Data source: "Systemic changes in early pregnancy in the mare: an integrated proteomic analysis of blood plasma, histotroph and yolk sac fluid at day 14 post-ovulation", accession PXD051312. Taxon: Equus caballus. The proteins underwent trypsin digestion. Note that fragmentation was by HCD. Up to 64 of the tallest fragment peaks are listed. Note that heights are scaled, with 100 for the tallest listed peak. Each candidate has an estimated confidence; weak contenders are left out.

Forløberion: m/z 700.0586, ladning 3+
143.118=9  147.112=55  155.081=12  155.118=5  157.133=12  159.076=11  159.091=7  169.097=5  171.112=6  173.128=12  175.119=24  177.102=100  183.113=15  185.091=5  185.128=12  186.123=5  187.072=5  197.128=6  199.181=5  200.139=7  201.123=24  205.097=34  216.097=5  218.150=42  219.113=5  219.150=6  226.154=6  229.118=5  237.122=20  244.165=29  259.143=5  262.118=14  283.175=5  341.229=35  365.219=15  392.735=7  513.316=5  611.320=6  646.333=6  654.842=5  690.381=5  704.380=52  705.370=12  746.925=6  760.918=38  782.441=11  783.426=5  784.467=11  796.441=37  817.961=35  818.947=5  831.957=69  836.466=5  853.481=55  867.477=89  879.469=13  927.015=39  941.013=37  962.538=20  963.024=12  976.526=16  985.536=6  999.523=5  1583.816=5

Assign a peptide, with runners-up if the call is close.
ALRPPMSQAREAVIAAAFAK - 0.99

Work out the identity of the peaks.
- internal AV-CO, 143.12
- y1, 147.11
- a2, 157.13
- internal AV, 171.11
- y3++, 183.11
- b2, 185.13
- y2-H2O, 200.14
- y2-NH3, 201.12
- internal SQ, 216.10
- y2, 218.15
- internal AF, 219.11
- b3, 341.23
- y3, 365.22
- b12-NH3++, 646.33
- b12++, 654.84
- b13++, 704.38
- b14++, 760.92
- b15++, 796.44
- b16++, 831.96
- b17++, 867.48
- y17++, 879.47
- b18++, 941.01
- b19++, 976.53